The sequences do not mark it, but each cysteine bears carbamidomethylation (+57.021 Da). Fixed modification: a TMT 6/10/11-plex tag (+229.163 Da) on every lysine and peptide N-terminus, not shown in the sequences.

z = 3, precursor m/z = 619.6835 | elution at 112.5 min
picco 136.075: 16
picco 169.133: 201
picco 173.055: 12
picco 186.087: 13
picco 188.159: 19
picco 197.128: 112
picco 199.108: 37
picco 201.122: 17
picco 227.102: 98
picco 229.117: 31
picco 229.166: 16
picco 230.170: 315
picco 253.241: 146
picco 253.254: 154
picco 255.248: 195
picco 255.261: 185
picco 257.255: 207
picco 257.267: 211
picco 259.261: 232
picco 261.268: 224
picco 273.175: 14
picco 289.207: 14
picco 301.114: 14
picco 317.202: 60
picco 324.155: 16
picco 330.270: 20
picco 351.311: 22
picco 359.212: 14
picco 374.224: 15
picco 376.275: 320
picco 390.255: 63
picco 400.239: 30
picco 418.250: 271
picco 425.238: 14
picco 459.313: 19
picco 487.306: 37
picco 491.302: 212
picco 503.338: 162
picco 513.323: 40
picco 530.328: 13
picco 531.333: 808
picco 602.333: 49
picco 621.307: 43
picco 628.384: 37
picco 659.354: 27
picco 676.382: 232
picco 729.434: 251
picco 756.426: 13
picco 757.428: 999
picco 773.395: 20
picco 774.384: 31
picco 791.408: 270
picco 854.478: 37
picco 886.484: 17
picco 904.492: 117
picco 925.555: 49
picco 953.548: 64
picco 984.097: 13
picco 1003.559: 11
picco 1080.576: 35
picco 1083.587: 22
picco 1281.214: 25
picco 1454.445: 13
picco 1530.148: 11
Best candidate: STLPEPVIDGQDK
Probability: 99%
PTMs: only the fixed ones
Molecular formula: C76[13C]8H139N17[15N]2O27
Calculated monoisotopic mass: 1856.0297 Da
Precursor mass error: -0.5 ppm
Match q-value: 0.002
Source protein: Large ribosomal subunit protein bL12m (MGAL_10B083196, A0A8B6DAJ6)
Residues: 39-51
Neutral mass: 1856.029 Da
Cleavage: one end was not made by the enzyme
Stretches of unproven order: G10-Q11
Fragment annotation:
picco 136.075: 16 "n/a"
picco 169.133: 201 "internal PV-CO"
picco 173.055: 12 "internal DG"
picco 186.087: 13 "internal GQ"
picco 188.159: 19 "n/a"
picco 197.128: 112 "internal PV"
picco 199.108: 37 "internal PE-CO"
picco 201.122: 17 "internal ID-CO"
picco 227.102: 98 "internal PE"
picco 229.117: 31 "internal ID"
picco 229.166: 16 "n/a"
picco 230.170: 315 "tag ion"
picco 253.241: 146 "n/a"
picco 253.254: 154 "n/a"
picco 255.248: 195 "n/a"
picco 255.261: 185 "n/a"
picco 257.255: 207 "n/a"
picco 257.267: 211 "n/a"
picco 259.261: 232 "n/a"
picco 261.268: 224 "n/a"
picco 273.175: 14 "n/a"
picco 289.207: 14 "a1"
picco 301.114: 14 "internal DGQ"
picco 317.202: 60 "b1"
picco 324.155: 16 "internal PEP"
picco 330.270: 20 "n/a"
picco 351.311: 22 "n/a"
picco 359.212: 14 "n/a"
picco 374.224: 15 "n/a"
picco 376.275: 320 "y1"
picco 390.255: 63 "a2"
picco 400.239: 30 "b2-H2O"
picco 418.250: 271 "b2"
picco 425.238: 14 "internal PVID"
picco 459.313: 19 "n/a"
picco 487.306: 37 "n/a"
picco 491.302: 212 "y2"
picco 503.338: 162 "a3"
picco 513.323: 40 "b3-H2O"
picco 530.328: 13 "n/a"
picco 531.333: 808 "b3"
picco 602.333: 49 "y3-NH3"
picco 621.307: 43 "n/a"
picco 628.384: 37 "b4"
picco 659.354: 27 "y4-NH3"
picco 676.382: 232 "y4"
picco 729.434: 251 "a5"
picco 756.426: 13 "n/a"
picco 757.428: 999 "b5"
picco 773.395: 20 "y5-H2O"
picco 774.384: 31 "y5-NH3"
picco 791.408: 270 "y5"
picco 854.478: 37 "b6"
picco 886.484: 17 "y6-H2O"
picco 904.492: 117 "y6"
picco 925.555: 49 "a7"
picco 953.548: 64 "b7"
picco 984.097: 13 "n/a"
picco 1003.559: 11 "y7"
picco 1080.576: 35 "n/a"
picco 1083.587: 22 "y8-NH3"
picco 1281.214: 25 "n/a"
picco 1454.445: 13 "n/a"
picco 1530.148: 11 "n/a"

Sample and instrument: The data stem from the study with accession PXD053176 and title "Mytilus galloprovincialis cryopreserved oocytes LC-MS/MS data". Source organism: Mytilus galloprovincialis. Conditions of this sample: material: oocytes; multiplexed conditions: seawater control, DMSO 1.5 M, ethylene glycol 1.5 M, each cryoprotectant with flash freezing or monitored slow freezing; fraction: 3. Digestion of the proteins employed trypsin. Instrument | LTQ Orbitrap Elite.